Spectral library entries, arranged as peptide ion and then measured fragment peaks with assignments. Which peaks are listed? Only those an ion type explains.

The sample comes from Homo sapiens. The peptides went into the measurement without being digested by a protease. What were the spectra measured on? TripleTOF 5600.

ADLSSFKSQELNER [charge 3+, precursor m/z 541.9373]
120.082 7 "imm F"
159.077 7 "a2"
173.130 1 "int LS-28"
175.119 7 "y1"
187.071 12 "b2"
201.124 10 "int LS"
216.097 3 "int SQ"
229.120 2 "int DL"
272.159 3 "a3"
276.172 8 "int FK"
300.156 11 "b3"
304.163 3 "y2"
345.142 3 "int SQE"
363.209 1 "int SFK"
369.170 3 "b4-18"
387.189 6 "b4"
401.176 3 "y3-17"
418.204 11 "y3"
438.213 2 "y7^2+"
450.240 2 "int SSFK"
456.214 2 "b5-18"
502.262 10 "y8^2+"
531.294 19 "y4"
610.815 2 "y10-17^2+"
642.327 2 "y5-18"
660.338 17 "y5"
710.374 2 "y12-18^2+"
710.869 2 "y12-17^2+"
770.386 1 "y6-18"
771.374 4 "y6-17"
788.400 15 "y6"
857.405 6 "y7-18"
875.425 76 "y7"
985.506 2 "y8-18"
986.490 2 "y8-17"
1003.518 16 "y8"
1075.498 2 "b10-18"
1150.580 19 "y9"
1219.631 1 "y10-18"
1220.589 2 "y10-17"
1237.616 53 "y10"
1324.645 100 "y11"
1419.728 2 "y12-18"
1437.744 57 "y12"
1534.734 1 "y13-18"
1552.777 15 "y13"
1623.805 48 "p"
Chance of being right: 0.99

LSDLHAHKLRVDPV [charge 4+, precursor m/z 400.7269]
110.074 16 "imm H"
118.089 2 "y1"
173.130 6 "a2"
201.125 7 "b2"
215.140 27 "y2"
298.139 3 "b3-18"
316.152 4 "b3"
322.189 5 "int LHA"
337.199 2 "int AHK"
366.180 7 "int DLH"
437.211 3 "int DLHA"
453.209 9 "int SDLH"
484.286 15 "int LRVD"
586.338 6 "b10^2+"
698.412 9 "y6"
826.500 4 "y7"
963.570 8 "y8"
1034.606 9 "y9"
1284.765 19 "y11"
1385.763 58 "b12"
1399.797 14 "y12"
1482.822 24 "b13"
1486.823 100 "y13"
Chance of being right: 0.99

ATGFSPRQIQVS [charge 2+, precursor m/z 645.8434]
145.099 15 "a2"
173.092 9 "b2"
205.117 19 "y2"
212.108 22 "b3-18"
292.130 7 "int GFS"
349.189 16 "a4"
377.177 9 "b4"
464.225 7 "b5"
526.309 8 "int RQIQ"
543.265 7 "b6-18"
543.798 11 "b10^2+"
584.322 11 "b11-18^2+"
593.311 8 "b11^2+"
623.357 23 "int PRQIQ"
636.832 8 "p-18^2+"
717.377 9 "b7"
809.483 16 "y7-18"
817.423 8 "a8"
827.446 22 "b8-18"
827.478 73 "y7"
845.417 24 "b8"
896.489 9 "y8-18"
914.503 53 "y8"
930.514 13 "a9"
958.504 56 "b9"
1058.565 20 "a10"
1061.596 8 "y9"
1068.573 23 "b10-18"
1086.564 100 "b10"
1101.607 8 "y10-17"
1118.597 25 "y10"
Chance of being right: 0.99